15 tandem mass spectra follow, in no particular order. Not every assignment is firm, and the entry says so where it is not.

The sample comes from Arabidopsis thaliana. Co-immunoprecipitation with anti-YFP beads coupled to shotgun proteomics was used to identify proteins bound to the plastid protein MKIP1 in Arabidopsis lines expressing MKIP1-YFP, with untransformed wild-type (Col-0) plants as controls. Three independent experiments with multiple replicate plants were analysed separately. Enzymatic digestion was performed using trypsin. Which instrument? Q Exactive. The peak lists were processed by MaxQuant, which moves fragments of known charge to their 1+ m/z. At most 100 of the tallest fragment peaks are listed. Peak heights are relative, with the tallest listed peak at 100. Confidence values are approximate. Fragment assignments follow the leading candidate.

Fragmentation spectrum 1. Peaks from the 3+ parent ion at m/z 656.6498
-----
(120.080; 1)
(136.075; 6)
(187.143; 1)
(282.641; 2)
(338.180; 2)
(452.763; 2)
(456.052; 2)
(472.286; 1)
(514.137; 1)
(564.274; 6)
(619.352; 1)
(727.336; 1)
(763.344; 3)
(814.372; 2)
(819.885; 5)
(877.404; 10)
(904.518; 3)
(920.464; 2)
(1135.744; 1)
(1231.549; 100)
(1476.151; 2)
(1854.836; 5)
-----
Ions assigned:
338.180 y2
564.274 y4
282.641 y4++
727.336 y5
814.372 y6
763.344 y12++
819.885 y13++
877.404 y14++
1854.836 y15
920.464 b8
187.143 a2
136.075 Imm-Y
Best candidate: LTDLLQDVYASYPEYR + a sodium ion in place of a proton (+21.982 Da) (site open) [0.90]
Observed mass: 1966.928 Da

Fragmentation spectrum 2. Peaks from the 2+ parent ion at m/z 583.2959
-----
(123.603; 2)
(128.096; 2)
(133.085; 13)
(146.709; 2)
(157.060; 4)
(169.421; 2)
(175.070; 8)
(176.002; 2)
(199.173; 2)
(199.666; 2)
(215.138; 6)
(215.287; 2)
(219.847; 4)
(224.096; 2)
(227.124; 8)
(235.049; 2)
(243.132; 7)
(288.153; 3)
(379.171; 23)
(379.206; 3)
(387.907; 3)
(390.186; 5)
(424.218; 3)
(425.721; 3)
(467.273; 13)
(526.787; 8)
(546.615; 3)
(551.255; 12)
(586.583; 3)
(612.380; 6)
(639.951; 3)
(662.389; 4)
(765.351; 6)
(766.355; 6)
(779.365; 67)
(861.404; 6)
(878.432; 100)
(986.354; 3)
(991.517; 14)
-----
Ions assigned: none
Best candidate: not identified
Observed mass: 1164.577 Da

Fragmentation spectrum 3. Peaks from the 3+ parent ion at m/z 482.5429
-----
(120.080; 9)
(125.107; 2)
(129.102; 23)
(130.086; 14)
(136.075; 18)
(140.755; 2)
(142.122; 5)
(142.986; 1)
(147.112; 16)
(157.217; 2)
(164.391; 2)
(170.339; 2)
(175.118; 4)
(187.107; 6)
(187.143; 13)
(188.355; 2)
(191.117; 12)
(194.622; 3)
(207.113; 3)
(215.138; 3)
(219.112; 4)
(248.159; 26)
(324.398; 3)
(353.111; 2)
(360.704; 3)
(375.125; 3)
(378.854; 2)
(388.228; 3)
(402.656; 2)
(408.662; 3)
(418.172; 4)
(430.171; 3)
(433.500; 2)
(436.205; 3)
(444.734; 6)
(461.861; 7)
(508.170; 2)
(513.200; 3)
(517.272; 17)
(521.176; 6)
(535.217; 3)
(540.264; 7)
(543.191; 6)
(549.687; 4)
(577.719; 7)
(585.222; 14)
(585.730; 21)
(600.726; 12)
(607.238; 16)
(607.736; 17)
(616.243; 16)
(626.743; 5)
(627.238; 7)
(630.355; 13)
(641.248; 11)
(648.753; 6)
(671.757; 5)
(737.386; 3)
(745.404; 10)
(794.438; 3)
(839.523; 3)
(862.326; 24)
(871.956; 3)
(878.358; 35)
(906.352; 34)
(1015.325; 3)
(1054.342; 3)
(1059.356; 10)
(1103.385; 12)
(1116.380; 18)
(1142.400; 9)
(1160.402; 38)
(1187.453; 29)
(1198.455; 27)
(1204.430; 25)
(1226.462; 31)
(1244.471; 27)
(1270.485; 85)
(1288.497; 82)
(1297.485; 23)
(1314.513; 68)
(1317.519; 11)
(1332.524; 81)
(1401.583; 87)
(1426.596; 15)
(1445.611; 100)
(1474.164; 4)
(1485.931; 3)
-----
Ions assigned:
147.112 y1
248.159 y2
540.264 y4
402.656 y6++
616.243 y9++
1332.524 y10
215.138 b2
906.352 b7
1198.455 b9
129.102 y1-H2O
130.086 y1-NH3
607.238 y9-H2O++
1314.513 y10-H2O
187.143 a2
878.358 a7
1445.611 precursor
136.075 Imm-Y
607.736 y9-H2O++ iso1
Best candidate: LTYYTPEYETK + a calcium ion in place of two protons (+37.947 Da) (site open) [0.90]
Observed mass: 1444.607 Da

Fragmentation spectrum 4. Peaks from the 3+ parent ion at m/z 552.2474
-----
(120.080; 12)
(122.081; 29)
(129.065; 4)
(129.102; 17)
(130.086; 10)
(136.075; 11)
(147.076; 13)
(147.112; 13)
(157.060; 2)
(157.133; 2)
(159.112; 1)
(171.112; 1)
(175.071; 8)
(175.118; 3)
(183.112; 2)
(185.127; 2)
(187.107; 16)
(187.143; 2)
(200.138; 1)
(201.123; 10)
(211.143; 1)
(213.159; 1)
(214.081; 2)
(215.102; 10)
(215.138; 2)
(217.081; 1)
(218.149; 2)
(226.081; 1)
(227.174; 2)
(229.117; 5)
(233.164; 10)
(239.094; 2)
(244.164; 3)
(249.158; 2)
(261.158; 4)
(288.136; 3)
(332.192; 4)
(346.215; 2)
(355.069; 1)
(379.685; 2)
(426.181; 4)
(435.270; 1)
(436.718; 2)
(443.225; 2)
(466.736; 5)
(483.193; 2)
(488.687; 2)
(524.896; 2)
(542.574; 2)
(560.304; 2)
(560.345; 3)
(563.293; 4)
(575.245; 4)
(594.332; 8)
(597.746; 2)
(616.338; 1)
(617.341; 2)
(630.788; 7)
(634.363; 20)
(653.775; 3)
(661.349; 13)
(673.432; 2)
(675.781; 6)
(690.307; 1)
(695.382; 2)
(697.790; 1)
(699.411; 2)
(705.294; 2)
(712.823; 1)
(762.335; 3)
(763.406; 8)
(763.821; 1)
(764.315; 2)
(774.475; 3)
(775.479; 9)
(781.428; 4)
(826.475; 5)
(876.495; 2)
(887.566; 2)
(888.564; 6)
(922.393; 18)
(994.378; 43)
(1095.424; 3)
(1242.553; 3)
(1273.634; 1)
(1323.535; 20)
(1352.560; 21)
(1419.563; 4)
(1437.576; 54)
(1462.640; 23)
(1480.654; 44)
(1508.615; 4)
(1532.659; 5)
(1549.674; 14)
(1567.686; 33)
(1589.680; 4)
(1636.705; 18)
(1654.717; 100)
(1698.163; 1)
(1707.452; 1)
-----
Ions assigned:
147.112 y1
218.149 y2
332.192 y3
560.304 y5
661.349 y6
630.788 y11++
1480.654 y13
1567.686 y14
175.071 b2
994.378 b9
1095.424 b10
1323.535 b12
1437.576 b13
1508.615 b14
129.102 y1-H2O
130.086 y1-NH3
200.138 y2-H2O
201.123 y2-NH3
443.225 y4-H2O
1242.553 y11-H2O
1462.640 y13-H2O
1549.674 y14-H2O
157.060 b2-H2O
214.081 b3-H2O
1419.563 b13-H2O
147.076 a2
1654.717 precursor
171.112 GL internal
227.174 LI internal
229.117 VE internal
136.075 Imm-Y
Best candidate: SSGYGLIYDTVENAK with a calcium ion in place of two protons (+37.947 Da); the site is not settled [0.90]
Observed mass: 1653.720 Da

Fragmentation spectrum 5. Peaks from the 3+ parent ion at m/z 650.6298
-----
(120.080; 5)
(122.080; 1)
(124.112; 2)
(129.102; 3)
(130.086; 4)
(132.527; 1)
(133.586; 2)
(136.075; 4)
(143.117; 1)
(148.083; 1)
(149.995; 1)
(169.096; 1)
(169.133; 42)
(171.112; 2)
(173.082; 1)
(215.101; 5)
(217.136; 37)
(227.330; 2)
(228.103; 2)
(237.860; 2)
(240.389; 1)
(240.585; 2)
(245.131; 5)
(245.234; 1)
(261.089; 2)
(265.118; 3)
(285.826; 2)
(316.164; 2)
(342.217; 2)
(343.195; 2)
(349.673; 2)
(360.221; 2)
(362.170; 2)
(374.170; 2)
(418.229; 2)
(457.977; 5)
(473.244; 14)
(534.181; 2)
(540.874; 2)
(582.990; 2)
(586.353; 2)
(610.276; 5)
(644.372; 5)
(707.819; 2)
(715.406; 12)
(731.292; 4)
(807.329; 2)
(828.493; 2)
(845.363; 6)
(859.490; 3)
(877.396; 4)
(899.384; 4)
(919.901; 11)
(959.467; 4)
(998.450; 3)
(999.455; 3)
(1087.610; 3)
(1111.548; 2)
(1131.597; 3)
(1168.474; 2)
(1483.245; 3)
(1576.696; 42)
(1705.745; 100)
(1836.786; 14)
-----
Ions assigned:
360.221 y3
899.384 y7
998.450 y8
1111.548 y9
1576.696 y13
1705.745 y14
1836.786 y15
245.131 b2
374.170 b3
129.102 y1-H2O
130.086 y1-NH3
343.195 y3-NH3
217.136 a2
261.089 ME internal
136.075 Imm-Y
999.455 y8 iso1
Best candidate: LMEYGNMLVMEQENVK plus a sodium ion in place of a proton (+21.982 Da), site not determined [0.40]
Observed mass: 1948.868 Da

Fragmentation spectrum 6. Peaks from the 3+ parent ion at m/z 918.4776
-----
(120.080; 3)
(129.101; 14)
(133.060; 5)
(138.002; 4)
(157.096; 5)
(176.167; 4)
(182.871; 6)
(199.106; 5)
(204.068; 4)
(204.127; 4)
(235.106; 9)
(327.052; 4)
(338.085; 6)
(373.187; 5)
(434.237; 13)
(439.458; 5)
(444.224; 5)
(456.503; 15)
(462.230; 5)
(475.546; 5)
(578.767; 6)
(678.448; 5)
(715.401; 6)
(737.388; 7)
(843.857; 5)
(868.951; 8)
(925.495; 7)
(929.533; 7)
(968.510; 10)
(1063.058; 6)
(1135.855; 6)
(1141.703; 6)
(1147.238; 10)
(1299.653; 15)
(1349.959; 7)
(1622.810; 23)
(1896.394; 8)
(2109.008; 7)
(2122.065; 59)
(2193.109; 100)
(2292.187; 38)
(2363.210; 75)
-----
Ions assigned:
715.401 y6
929.533 y8
1622.810 y15
968.510 y18++
2122.065 y20
2193.109 y21
2292.187 y22
2363.210 y23
157.096 b2
462.230 b5
373.187 b4-H2O
444.224 b5-H2O
129.101 a2
434.237 a5
235.106 SF internal
120.080 Imm-F
Best candidate: GVSFAVADASILGAPVESMTLNQQVVK with a sodium ion in place of a proton (+21.982 Da) (unlocalised) [0.40]
Observed mass: 2752.411 Da

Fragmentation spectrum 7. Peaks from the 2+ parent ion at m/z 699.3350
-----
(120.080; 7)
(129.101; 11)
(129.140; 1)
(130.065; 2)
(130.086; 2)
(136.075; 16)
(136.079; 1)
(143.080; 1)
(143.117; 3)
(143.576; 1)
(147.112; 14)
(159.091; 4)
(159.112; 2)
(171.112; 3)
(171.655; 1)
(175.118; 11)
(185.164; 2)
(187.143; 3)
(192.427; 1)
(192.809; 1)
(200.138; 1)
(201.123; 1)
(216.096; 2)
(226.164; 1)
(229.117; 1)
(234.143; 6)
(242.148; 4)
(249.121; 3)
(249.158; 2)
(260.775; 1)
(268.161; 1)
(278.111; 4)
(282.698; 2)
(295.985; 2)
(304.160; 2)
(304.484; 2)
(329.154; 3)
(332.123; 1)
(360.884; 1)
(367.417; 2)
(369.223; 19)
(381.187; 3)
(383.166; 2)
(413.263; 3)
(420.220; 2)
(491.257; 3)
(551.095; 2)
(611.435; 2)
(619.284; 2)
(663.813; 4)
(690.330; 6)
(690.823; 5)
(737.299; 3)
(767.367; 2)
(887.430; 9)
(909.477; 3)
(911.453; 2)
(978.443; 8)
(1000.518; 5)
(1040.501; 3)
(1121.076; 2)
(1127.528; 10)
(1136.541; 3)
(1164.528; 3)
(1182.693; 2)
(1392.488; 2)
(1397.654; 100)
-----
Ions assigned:
147.112 y1
234.143 y2
420.220 y3
491.257 y4
911.453 y8
1040.501 y9
1127.528 y10
663.813 y12++
143.080 b2
737.299 b7
978.443 b10
1164.528 b11
129.101 y1-H2O
130.086 y1-NH3
619.284 y11-H2O++
690.330 precursor-H2O++
690.823 precursor-NH3++
1397.654 precursor
242.148 AVA internal
159.091 Imm-W
Best candidate: AAQSEIDAVAWSK plus a sodium ion in place of a proton (+21.982 Da), site not determined [0.90]
Observed mass: 1396.655 Da

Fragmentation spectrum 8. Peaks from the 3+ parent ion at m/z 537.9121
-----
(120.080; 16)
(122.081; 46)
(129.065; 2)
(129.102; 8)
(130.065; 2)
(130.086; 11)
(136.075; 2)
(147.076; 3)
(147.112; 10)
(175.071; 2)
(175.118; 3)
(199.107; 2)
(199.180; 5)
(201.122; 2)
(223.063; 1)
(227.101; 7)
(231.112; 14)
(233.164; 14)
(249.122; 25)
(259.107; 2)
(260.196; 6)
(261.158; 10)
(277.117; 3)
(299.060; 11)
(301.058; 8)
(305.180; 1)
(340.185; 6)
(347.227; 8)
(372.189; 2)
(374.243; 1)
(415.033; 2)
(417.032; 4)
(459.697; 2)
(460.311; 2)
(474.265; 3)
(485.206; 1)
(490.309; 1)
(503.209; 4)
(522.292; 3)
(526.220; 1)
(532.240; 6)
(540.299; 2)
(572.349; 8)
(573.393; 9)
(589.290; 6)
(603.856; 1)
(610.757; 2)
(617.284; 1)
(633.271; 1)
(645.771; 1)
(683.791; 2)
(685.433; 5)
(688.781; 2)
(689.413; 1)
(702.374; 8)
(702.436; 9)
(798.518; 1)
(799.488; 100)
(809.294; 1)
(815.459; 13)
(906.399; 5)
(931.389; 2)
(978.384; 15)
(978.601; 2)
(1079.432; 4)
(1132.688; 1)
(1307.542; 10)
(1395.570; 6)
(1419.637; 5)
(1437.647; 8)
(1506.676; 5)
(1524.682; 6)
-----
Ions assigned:
147.112 y1
305.180 y3
617.284 y11++
1437.647 y13
1524.682 y14
175.071 b2
978.384 b9
1079.432 b10
1307.542 b12
129.102 y1-H2O
130.086 y1-NH3
201.122 y2-NH3
1419.637 y13-H2O
1506.676 y14-H2O
147.076 a2
120.080 Imm-F
136.075 Imm-Y
Best candidate: SSGFGLIYDTVESAK + a calcium ion in place of two protons (+37.947 Da) (site open) [0.90]
Observed mass: 1610.714 Da

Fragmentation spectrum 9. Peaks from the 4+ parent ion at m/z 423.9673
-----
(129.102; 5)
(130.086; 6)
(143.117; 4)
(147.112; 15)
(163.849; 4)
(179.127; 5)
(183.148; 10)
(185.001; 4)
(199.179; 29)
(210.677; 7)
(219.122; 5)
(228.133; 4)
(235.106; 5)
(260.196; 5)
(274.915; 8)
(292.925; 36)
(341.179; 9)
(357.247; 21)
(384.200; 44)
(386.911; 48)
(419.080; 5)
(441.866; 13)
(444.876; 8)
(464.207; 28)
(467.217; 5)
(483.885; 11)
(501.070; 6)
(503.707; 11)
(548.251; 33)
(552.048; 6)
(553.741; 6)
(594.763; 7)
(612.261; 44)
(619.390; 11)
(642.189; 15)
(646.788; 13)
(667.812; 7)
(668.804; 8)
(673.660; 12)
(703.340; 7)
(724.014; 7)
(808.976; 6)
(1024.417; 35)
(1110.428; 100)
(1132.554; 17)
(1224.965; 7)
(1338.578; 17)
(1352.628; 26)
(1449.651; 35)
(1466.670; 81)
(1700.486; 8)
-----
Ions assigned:
147.112 y1
260.196 y2
357.247 y3
179.127 y3++
1352.628 y12
1466.670 y13
1024.417 b9
129.102 y1-H2O
130.086 y1-NH3
667.812 y12-H2O++
1449.651 y13-NH3
199.179 a2
Best candidate: IINSDEVQSVVNPIK and a calcium ion in place of two protons (+37.947 Da), position not fixed by the fragments [0.40]
Observed mass: 1691.840 Da

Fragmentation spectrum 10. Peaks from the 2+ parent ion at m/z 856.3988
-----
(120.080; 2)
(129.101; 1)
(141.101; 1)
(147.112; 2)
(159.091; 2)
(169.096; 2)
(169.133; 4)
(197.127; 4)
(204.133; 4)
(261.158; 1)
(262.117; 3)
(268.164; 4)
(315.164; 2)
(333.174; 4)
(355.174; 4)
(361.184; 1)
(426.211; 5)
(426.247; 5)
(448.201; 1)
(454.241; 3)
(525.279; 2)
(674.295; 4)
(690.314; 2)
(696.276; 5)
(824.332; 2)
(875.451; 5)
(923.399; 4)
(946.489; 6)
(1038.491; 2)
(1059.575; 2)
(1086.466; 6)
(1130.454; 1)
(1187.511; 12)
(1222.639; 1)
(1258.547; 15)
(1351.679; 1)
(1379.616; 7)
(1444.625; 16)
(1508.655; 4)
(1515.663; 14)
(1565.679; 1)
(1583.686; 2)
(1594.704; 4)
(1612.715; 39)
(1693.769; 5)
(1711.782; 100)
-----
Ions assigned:
147.112 y1
204.133 y2
333.174 y3
448.201 y4
696.276 y6
824.332 y7
923.399 y8
1086.466 y9
1187.511 y10
1258.547 y11
1444.625 y12
1515.663 y13
1612.715 y14
197.127 b2
268.164 b3
454.241 b4
525.279 b5
1379.616 b12
1508.655 b13
1565.679 b14
129.101 y1-H2O
315.164 y3-H2O
1594.704 y14-H2O
169.133 a2
426.247 a4
1711.782 precursor
141.101 PA-CO internal
169.096 PA internal
355.174 PAW internal
426.211 PAWA internal
159.091 Imm-W
Best candidate: VPAWATYVQPEDEGK with a sodium ion in place of a proton (+21.982 Da); the site is not settled [0.90]
Observed mass: 1710.783 Da

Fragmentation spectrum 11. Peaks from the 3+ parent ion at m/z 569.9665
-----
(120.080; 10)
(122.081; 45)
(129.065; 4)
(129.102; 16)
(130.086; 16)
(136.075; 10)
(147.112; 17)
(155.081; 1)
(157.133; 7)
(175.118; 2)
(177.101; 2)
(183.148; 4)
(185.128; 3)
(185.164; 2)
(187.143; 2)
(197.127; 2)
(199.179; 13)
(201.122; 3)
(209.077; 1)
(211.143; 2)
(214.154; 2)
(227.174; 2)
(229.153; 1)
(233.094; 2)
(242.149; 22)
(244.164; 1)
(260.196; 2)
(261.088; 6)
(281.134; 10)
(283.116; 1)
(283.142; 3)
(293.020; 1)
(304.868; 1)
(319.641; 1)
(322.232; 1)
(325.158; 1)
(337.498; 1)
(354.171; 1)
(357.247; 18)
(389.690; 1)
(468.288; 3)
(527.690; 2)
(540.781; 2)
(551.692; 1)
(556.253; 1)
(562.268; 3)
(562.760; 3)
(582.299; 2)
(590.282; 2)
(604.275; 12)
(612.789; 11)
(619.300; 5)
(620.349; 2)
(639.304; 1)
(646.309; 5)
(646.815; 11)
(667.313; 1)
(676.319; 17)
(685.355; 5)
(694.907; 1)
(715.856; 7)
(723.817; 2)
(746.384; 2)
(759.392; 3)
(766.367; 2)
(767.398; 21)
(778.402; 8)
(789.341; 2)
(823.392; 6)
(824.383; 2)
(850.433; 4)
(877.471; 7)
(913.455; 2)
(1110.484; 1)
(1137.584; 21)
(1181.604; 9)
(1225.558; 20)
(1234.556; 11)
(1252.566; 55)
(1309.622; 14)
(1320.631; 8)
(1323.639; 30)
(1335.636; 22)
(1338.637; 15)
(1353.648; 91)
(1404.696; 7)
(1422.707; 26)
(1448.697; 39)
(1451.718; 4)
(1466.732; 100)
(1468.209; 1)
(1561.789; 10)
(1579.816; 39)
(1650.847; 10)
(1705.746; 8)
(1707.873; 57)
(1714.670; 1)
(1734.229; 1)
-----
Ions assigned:
147.112 y1
260.196 y2
357.247 y3
540.781 y10++
1181.604 y11
1353.648 y13
1466.732 y14
1579.816 y15
1650.847 y16
129.065 b2
242.149 b3
1252.566 b13
1448.697 b15
129.102 y1-H2O
130.086 y1-NH3
582.299 y11-H2O++
1335.636 y13-H2O
1234.556 b13-H2O
214.154 a3
1707.873 precursor
157.133 AI-CO internal
183.148 PI-CO internal
185.128 AI internal
197.127 VP internal
199.179 II-CO internal
211.143 PI internal
227.174 II internal
Best candidate: GAIIGDTIVSGTEVPIK + a calcium ion in place of two protons (+37.947 Da) (site open) [0.90]
Observed mass: 1706.878 Da

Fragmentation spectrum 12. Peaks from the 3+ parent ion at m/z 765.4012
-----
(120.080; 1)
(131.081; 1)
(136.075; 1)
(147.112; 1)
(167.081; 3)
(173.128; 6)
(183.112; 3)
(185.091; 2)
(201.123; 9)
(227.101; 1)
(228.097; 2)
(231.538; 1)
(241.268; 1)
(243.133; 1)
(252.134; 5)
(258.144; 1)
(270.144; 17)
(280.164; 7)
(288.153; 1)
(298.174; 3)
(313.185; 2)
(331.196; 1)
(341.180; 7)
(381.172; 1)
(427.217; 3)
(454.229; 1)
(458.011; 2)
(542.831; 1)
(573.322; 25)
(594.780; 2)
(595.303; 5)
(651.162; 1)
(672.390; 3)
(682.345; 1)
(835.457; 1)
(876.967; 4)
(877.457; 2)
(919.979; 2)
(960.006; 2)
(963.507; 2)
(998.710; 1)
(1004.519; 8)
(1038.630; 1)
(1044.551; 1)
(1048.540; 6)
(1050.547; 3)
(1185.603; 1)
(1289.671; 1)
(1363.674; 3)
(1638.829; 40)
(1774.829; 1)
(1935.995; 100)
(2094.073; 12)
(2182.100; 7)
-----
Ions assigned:
147.112 y1
573.322 y5
672.390 y6
835.457 y7
963.507 y8
1050.547 y9
1638.829 y14
919.979 y16++
1935.995 y17
2094.073 y19
201.123 b2
288.153 b3
258.144 y2-H2O
183.112 b2-H2O
270.144 b3-H2O
341.180 b4-H2O
173.128 a2
167.081 PS-H2O internal
185.091 PS internal
243.133 LE internal
280.164 PSL-H2O internal
298.174 PSL internal
427.217 PSLE internal
136.075 Imm-Y
Best candidate: LSSAPSLPEVQLSQYVPSLEK + a sodium ion in place of a proton (+21.982 Da) (site open) [0.90]
Observed mass: 2293.182 Da

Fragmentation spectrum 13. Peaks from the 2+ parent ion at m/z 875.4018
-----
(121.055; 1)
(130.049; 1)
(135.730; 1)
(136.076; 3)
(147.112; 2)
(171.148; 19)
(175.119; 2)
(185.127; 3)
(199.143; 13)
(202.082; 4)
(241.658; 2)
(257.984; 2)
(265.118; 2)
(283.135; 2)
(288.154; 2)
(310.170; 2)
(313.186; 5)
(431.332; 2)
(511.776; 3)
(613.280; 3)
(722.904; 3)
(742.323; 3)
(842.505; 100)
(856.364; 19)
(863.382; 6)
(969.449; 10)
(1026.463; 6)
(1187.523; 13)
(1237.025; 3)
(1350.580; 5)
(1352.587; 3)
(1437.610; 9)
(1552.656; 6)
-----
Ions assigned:
147.112 y1
613.280 y5
742.323 y6
856.364 y7
969.449 y8
1187.523 y9
1350.580 y10
1437.610 y11
199.143 b2
313.186 b3
171.148 a2
136.076 Imm-Y
Best candidate: VVNSYW(diox)LNEDSTYK [0.90]
Modified residues: dioxidation on W6 | Matched intensity: 40% | Observed mass: 1748.789 Da

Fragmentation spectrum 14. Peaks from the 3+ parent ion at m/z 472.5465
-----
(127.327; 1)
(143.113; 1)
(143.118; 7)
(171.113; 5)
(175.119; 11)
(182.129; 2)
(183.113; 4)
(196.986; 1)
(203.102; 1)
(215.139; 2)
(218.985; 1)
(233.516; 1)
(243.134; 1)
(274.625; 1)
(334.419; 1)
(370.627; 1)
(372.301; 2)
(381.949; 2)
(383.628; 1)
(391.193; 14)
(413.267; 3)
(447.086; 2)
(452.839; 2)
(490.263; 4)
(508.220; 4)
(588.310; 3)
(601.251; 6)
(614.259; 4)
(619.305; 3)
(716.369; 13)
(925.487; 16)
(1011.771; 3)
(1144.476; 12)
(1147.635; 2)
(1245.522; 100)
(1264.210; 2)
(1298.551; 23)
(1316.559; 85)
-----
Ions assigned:
175.119 y1
391.193 y3
490.263 y4
619.305 y5
508.220 y9++
1144.476 y10
1245.522 y11
1316.559 y12
171.113 b2
614.259 y11-H2O++
1298.551 y12-H2O
143.118 a2
Best candidate: VATEESSAEVTDR, carrying a sodium ion in place of a proton (+21.982 Da) at an undetermined site [0.90]
Observed mass: 1414.618 Da

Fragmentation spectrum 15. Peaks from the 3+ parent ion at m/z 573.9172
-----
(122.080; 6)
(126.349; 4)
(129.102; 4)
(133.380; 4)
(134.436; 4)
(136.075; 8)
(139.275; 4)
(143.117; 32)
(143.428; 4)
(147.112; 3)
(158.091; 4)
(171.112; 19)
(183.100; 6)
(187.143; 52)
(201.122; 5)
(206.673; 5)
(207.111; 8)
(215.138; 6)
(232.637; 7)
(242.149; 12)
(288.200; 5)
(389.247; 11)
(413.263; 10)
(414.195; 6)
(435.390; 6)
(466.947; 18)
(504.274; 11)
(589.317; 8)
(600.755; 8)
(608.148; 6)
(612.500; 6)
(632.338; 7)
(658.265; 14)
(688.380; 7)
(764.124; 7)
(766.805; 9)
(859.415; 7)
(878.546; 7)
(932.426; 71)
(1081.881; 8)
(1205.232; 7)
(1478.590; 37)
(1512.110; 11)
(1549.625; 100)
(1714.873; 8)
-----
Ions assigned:
389.247 y3
504.274 y4
632.338 y5
600.755 y10++
658.265 y11++
1478.590 y12
1549.625 y13
171.112 b2
242.149 b3
158.091 y1-NH3
766.805 y13-NH3++
143.117 a2
187.143 IT-CO internal
215.138 IT internal
136.075 Imm-Y
Best candidate: GLAYDTSDDQQDITR with a sodium ion in place of a proton (+21.982 Da); the site is not settled [0.90]
Observed mass: 1718.730 Da